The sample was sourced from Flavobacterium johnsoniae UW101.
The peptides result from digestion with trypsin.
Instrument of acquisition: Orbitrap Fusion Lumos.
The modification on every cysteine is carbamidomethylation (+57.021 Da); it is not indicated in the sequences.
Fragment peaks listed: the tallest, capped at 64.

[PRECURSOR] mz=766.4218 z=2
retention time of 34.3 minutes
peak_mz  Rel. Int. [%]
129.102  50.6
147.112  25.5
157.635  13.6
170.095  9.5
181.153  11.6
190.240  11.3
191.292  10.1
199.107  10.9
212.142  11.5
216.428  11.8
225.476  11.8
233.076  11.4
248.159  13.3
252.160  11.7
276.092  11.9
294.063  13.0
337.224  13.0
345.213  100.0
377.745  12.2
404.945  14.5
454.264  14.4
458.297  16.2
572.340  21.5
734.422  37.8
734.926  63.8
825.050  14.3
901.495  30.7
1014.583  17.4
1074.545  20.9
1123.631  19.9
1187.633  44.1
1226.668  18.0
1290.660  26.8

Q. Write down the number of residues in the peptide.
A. Residues: 14.

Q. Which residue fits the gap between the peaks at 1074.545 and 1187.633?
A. For a gap of 113.088, the match is leucine or isoleucine (L/I), with residue mass 113.084.

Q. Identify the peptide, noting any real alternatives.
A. KLEM[Oxidation]LSLEGGLPTK
Posterior probability: 99%
Next best: none found

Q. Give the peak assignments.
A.
| m/z | ion |
|---|---|
| 129.102 | y1-H2O |
| 147.112 | y1 |
| 199.107 | internal PT |
| 248.159 | y2 |
| 345.213 | y3 |
| 454.264 | b4-CH4SO |
| 458.297 | y4 |
| 572.340 | y6 |
| 734.422 | parent-CH4SO++ |
| 734.926 | parent-CH4SO++ isotope |
| 901.495 | y9 |
| 1014.583 | y10 |
| 1074.545 | b10 |
| 1123.631 | b11-CH4SO |
| 1187.633 | b11 |
| 1226.668 | y12-CH4SO |
| 1290.660 | y12 |

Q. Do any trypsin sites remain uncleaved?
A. Number missed: 1, directly after K1.

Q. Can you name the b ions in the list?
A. b10 and b11.

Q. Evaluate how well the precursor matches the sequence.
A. The calculated value is m/z 766.4236, and the resulting error is -2.4 ppm.

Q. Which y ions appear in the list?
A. y1, y2, y3, y4, y6, y9, y10 and y12.